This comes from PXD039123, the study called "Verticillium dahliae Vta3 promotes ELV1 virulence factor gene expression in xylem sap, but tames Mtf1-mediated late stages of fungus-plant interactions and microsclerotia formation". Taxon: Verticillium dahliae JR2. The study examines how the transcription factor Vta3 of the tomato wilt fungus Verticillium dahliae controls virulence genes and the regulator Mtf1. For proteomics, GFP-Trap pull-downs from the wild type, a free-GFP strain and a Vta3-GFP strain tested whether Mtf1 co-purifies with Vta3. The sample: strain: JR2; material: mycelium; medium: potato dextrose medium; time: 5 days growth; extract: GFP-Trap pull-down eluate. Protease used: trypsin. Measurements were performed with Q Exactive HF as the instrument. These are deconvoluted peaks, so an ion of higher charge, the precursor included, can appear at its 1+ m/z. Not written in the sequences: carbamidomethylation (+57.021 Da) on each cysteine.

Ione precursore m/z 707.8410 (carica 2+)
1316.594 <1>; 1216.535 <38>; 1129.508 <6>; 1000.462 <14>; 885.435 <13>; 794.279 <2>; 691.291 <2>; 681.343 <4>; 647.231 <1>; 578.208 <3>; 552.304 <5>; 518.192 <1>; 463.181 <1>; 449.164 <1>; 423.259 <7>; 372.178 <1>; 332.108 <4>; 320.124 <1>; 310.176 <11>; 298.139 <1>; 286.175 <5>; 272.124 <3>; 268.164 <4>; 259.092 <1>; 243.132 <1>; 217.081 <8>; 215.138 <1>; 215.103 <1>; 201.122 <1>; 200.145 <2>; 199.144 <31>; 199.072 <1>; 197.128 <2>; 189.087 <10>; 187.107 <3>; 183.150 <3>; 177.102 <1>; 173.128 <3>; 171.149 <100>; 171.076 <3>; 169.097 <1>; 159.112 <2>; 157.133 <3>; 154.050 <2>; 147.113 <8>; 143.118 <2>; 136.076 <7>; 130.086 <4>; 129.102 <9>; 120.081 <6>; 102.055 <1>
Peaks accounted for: 147.113 [y1 +K] | 310.176 [y2 +Y] | 423.259 [y3 +L] | 552.304 [y4 +E] | 681.343 [y5 +E] | 885.435 [y7 +GF] | 1000.462 [y8 +D] | 1129.508 [y9 +E] | 1216.535 [y10 +S] | 199.144 [b2 +VV] | 286.175 [b3 +S] | 129.102 [y1-H2O] | 130.086 [y1-NH3] | 268.164 [b3-H2O] | 171.149 [a2] | 159.112 [VS-CO internal] | 169.097 [VS-H2O internal] | 187.107 [VS internal] | 189.087 [SE-CO internal] | 199.072 [SE-H2O internal] | 215.138 [EL-CO internal] | 217.081 [SE internal] | 243.132 [EL internal] | 259.092 [EE internal] | 320.124 [DGF internal] | 332.108 [SED internal] | 372.178 [EEL internal] | 449.164 [EDGF internal] | 463.181 [GFEE internal] | 102.055 [immonium E] | 120.081 [immonium F] | 136.076 [immonium Y]
Top hit: VVSEDGFEELYK
Probability correct: 0.99
Chemical formula: C64H95N13O23; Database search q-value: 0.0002; Observed mass: 1413.667 Da